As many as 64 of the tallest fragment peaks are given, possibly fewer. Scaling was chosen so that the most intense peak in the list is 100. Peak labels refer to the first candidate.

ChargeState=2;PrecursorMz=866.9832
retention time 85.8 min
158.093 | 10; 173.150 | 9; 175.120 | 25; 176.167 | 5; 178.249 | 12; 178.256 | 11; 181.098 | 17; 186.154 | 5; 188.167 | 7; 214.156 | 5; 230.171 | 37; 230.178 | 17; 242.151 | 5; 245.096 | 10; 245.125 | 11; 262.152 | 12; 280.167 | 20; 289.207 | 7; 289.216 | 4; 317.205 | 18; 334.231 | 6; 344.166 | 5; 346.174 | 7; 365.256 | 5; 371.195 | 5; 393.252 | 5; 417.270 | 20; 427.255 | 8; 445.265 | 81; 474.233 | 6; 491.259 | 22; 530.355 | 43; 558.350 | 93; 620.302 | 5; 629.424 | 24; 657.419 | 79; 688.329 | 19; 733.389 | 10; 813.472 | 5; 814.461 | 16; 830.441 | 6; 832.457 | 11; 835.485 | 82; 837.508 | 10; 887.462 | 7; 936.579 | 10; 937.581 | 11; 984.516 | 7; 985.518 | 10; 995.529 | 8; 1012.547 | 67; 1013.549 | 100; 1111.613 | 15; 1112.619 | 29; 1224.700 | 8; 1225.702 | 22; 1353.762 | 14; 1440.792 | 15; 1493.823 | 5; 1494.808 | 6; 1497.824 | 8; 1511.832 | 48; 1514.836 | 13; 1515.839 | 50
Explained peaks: y1 175.120, y2 262.152, y4 491.259, y5 620.302, y6 733.389, y7 832.457, b1 317.205, b2 445.265, b3 558.350, b4 657.419, y1-NH3 158.093, y2-NH3 245.125, y3-NH3 346.174, y4-NH3 474.233, y9-CH4SO 1012.547, y10-CH4SO 1111.613, b2-H2O 427.255, b6-CH4SO 837.508, b7-CH4SO 936.579, b9-H2O 1224.700, a1 289.207, a2 417.270, a3 530.355, a4 629.424, internal VPM[Oxidation] 344.166, internal IEQ 371.195, intact tag 230.171, b7-CH4SO 13C 937.581
Rank 1: [TMT6plex]-SQLVPM[Oxidation]VIEQTSR 0.99
Mods: a TMT 6/10/11-plex tag on the N-terminus and oxidation on M6
Molecular formula: C71[13C]4H130N19[15N]O24S
Theoretical neutral mass: 1731.9392 Da
Share of listed intensity explained: 52%
Bond coverage: 10 of 12
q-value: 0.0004
Protein match: ATP-dependent Clp protease proteolytic subunit 1 (clpP1, Q250C6)
Precursor neutral mass: 1731.952 Da
Stretches of unproven order: P5-M6, Q10-T11

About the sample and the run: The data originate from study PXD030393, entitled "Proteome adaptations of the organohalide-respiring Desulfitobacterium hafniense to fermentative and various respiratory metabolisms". The sample was prepared from Desulfitobacterium hafniense DCB-2. Recorded for this sample: strain: DCB-2; material: cells; extract: OFF-Gel peptide fraction; fraction: 07. Protease for the digest: trypsin. Measured on Orbitrap Fusion Lumos (HCD).